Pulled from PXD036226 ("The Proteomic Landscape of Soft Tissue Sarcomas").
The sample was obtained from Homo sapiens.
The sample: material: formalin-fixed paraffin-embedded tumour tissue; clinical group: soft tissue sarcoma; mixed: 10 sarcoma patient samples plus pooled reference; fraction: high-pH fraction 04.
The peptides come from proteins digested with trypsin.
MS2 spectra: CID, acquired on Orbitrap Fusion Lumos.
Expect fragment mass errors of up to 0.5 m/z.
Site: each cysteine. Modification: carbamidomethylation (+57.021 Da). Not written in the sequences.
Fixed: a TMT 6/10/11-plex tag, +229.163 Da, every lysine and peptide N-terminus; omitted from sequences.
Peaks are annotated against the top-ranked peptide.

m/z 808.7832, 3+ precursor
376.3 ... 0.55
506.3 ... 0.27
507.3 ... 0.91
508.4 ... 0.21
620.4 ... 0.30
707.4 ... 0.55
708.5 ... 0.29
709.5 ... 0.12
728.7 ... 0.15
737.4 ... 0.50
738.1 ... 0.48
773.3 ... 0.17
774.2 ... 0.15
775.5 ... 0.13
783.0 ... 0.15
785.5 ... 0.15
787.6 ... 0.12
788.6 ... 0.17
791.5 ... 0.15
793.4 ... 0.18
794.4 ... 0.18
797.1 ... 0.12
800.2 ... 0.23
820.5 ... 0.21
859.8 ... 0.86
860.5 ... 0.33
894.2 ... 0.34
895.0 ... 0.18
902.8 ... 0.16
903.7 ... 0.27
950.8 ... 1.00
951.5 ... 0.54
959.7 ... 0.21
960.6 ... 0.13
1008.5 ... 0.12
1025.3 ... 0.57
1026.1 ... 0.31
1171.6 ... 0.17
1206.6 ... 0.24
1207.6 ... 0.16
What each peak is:
b(15)-H2O(2+): 950.8
y(2): 507.3
b(13)(2+): 859.8
b(16)(2+): 1025.3
y(1): 376.3
y(4): 707.4
y(6): 951.5
b(11)(2+): 737.4
b(14)-H2O(2+): 894.2
y(3): 620.4
y(4)+i: 708.5
b(2): 506.3
b(8): 1206.6
b(15)(2+): 959.7
y(2)+i: 508.4
y(5): 820.5
b(8)+i: 1207.6
b(5)-H2O: 785.5
y(7): 1008.5
Hits:
1. IYPTVN(deam)CQPLGMISLMK, likely, 65%
2. IYPTVNCQ(deam)PLGMISLMK, long shot, 30%
Positional isomers that this scan does not fully resolve.
Taxon: Homo sapiens